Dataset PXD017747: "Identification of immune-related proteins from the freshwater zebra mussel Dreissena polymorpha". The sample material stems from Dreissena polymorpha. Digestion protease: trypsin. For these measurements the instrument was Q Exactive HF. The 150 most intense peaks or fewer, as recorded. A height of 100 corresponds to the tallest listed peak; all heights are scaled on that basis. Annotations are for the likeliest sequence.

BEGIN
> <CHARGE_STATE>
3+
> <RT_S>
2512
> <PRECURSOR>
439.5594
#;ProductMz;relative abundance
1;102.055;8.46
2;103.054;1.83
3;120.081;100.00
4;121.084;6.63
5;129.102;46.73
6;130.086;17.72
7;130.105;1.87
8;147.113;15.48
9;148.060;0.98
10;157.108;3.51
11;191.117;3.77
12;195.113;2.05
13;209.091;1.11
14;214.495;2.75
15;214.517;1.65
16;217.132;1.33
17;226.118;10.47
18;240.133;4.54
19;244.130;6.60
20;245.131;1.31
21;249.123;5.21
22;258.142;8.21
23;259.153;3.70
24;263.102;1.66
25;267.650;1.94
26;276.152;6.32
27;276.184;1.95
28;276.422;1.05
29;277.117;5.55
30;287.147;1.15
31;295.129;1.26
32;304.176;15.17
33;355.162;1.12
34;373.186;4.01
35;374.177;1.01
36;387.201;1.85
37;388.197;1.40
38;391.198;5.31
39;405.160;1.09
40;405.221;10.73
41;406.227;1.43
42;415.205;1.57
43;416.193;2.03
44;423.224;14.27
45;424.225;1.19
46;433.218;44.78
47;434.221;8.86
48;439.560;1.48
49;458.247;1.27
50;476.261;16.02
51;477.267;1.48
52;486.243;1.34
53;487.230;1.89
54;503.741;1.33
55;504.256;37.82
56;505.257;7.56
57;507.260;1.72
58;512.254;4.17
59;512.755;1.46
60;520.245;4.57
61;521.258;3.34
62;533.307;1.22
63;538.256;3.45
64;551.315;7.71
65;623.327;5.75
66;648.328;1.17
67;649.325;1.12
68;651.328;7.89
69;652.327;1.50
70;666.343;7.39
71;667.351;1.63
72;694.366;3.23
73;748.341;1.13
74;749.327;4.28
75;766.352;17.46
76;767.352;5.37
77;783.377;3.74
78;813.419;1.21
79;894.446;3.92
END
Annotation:
147.113	y1 +K
276.152	y2 +E
423.224	y3 +F
551.315	y4 +K
666.343	y5 +D
813.419	y6 +F
304.176	b2 +RF
433.218	b3 +E
504.256	b4 +A
651.328	b5 +F
766.352	b6 +D
894.446	b7 +K
521.258	b8++ +F
129.102	y1-H2O
130.086	y1-NH3
258.142	y2-H2O
533.307	y4-H2O
267.650	y4-NH3++
648.328	y5-H2O
287.147	b2-NH3
415.205	b3-H2O
416.193	b3-NH3
486.243	b4-H2O
487.230	b4-NH3
748.341	b6-H2O
749.327	b6-NH3
512.254	b8-H2O++
276.184	a2
405.221	a3
476.261	a4
623.327	a5
439.560	precursor+++
244.130	int(DK)
249.123	int(FE-CO)
263.102	int(FD)
277.117	int(FE)
391.198	int(FDK)
102.055	imm E
120.081	imm F
121.084	imm F M+1
130.105	y1-H2O M+1
245.131	int(DK) M+1
406.227	a3 M+1
424.225	y3 M+1
434.221	b3 M+1
477.267	a4 M+1
505.257	b4 M+1
512.755	b8-H2O++ M+1
652.327	b5 M+1
667.351	y5 M+1
767.352	b6 M+1
Top hit: RFEAFDKFEK - 0.99
Chemical formula: C62H89N15O17; Calculated mass: 1315.6561 Da; Error: +0.2 ppm; Protein match: Uncharacterized protein (DPMN_031324, A0A9D4RH80); Position in protein: 1162-1171; Organism: Dreissena polymorpha; Observed mass: 1315.656 Da; Stretches of unproven order: R1-F2